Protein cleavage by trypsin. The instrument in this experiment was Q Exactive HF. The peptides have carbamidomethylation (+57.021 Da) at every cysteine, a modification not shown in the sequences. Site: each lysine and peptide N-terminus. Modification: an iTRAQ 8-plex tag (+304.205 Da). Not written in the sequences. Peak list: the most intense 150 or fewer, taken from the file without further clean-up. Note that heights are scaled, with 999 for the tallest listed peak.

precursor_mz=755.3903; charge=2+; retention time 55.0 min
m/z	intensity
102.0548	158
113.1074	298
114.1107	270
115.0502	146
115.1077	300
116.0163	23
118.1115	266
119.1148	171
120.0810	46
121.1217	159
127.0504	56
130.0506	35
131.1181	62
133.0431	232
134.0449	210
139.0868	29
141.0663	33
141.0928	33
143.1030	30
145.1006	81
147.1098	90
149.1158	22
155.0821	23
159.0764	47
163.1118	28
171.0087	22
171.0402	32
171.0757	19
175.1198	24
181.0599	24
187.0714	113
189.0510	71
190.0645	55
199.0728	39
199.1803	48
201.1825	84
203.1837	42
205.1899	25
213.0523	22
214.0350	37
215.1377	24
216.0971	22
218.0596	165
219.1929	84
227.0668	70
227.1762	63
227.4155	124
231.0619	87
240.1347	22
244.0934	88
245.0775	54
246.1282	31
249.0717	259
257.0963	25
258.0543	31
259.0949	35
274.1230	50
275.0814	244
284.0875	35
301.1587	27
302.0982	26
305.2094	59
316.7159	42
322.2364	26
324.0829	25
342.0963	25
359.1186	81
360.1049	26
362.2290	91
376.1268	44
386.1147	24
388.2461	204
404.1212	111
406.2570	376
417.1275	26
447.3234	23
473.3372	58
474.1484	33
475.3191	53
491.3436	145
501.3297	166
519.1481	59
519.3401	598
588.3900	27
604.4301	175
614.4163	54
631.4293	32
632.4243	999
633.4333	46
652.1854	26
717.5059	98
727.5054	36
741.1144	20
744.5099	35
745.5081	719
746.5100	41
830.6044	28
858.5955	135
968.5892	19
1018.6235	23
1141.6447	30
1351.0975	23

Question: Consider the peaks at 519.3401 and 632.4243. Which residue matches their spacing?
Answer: Subtraction gives 113.0842, which matches the residue mass of leucine or isoleucine (L/I) (113.0841).

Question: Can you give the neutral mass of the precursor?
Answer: M = (m/z − 1.00728) × 2 = 1508.766 Da.

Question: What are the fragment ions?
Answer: 249.0717 = y2 +DD | 652.1854 = y6 | 406.2570 = b1 +T | 519.3401 = b2 +L | 632.4243 = b3 +L | 745.5081 = b4 +L | 858.5955 = b5 +L | 1018.6235 = b6 +C | 231.0619 = y2-H2O | 360.1049 = y3-H2O | 417.1275 = y4-H2O | 474.1484 = y5-H2O | 501.3297 = b2-H2O | 614.4163 = b3-H2O | 727.5054 = b4-H2O | 491.3436 = a2 | 604.4301 = a3 | 115.0502 = int. GG | 159.0764 = int. GE-CO | 187.0714 = int. GE | 190.0645 = int. CG-CO | 199.1803 = int. LL-CO | 218.0596 = int. CG | 227.0668 = int. ED-H2O | 227.1762 = int. LL | 244.0934 = int. GGE | 245.0775 = int. ED | 246.1282 = int. LC-CO | 274.1230 = int. LC | 275.0814 = int. CGG | 284.0875 = int. GED-H2O | 302.0982 = int. GED | 359.1186 = int. GGED | 404.1212 = int. CGGE | 102.0548 = imm. E | 133.0431 = imm. C(cam) | 305.2094 = tag ion | 113.1074 = reporter | 114.1107 = reporter | 115.1077 = reporter | 118.1115 = reporter | 119.1148 = reporter | 121.1217 = reporter | 633.4333 = b3 M+1 | 746.5100 = b4 M+1

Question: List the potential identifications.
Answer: TLLLLCGGEDD
How sure: 99%

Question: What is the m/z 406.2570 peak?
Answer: Assignment for m/z 406.2570: b1, i.e. the first residue (T), charge 1+.